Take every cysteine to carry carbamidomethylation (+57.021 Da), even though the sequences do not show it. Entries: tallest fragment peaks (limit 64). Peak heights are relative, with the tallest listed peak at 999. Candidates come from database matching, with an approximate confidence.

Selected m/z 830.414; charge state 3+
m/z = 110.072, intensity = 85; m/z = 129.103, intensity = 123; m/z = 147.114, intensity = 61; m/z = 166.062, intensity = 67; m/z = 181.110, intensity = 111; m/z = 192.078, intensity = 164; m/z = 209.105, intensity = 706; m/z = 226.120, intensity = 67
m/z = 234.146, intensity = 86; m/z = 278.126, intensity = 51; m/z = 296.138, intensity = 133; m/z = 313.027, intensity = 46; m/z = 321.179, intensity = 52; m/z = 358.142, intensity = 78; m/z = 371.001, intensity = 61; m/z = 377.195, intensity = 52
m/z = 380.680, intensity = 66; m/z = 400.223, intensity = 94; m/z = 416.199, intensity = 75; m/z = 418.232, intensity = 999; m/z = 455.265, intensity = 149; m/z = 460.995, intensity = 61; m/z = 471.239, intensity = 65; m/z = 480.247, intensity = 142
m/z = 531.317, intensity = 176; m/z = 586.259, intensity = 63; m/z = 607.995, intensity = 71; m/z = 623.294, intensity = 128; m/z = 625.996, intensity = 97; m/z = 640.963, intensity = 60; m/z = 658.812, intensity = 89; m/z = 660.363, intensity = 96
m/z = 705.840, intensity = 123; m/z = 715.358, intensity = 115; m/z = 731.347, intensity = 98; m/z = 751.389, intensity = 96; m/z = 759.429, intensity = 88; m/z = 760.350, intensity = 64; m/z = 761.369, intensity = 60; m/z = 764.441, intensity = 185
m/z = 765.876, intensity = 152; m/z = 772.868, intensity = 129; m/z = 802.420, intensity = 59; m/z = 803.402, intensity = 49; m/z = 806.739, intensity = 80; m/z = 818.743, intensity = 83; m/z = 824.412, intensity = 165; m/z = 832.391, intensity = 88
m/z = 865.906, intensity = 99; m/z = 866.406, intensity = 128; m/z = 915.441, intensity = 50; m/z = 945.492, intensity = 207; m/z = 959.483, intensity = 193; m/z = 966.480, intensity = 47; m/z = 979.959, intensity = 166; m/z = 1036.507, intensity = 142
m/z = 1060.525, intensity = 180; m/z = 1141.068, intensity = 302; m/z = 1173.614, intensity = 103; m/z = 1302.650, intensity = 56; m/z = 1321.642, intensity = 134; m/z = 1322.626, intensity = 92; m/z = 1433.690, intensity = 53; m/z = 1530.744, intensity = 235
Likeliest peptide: AHSVNNHAKPMEIDGEVEIPSSK, 99%
Elemental formula: C105H169N31O37S | Backbone bonds with an ion: 19 of 22 | Source protein: F-box-like/WD repeat-containing protein TBL1X (TBL1X, O60907) | Organism: Homo sapiens | Observed mass: 2488.220 Da | Order not fixed by the main ion series: V4-N6, G15-E16
Fragment ions:
147.114 y1
234.146 y2
321.179 y3
418.232 y4
531.317 y5
660.363 y6
759.429 y7
945.492 y9
1060.525 y10
1173.614 y11
1302.650 y12
1433.690 y13
1530.744 y14
765.876 y14^2+
1141.068 y21^2+
806.739 y22^3+
209.105 b2
296.138 b3
623.294 b6
760.350 b7
380.680 b7^2+
416.199 b8^2+
959.483 b9
480.247 b9^2+
658.812 b12^2+
715.358 b13^2+
772.868 b14^2+
865.906 b16^2+
915.441 b17^2+
979.959 b18^2+
1036.507 b19^2+
129.103 y1-18
400.223 y4-18
278.126 b3-18
377.195 b4-18
471.239 b9-18^2+
181.110 a2
824.412 prec-18^3+
358.142 int PME
586.259 int PMEID
110.072 H immonium
866.406 b16^2+ 13C

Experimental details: Biological source: Homo sapiens. The protein sample was treated with trypsin for digestion. Fragmentation type: HCD.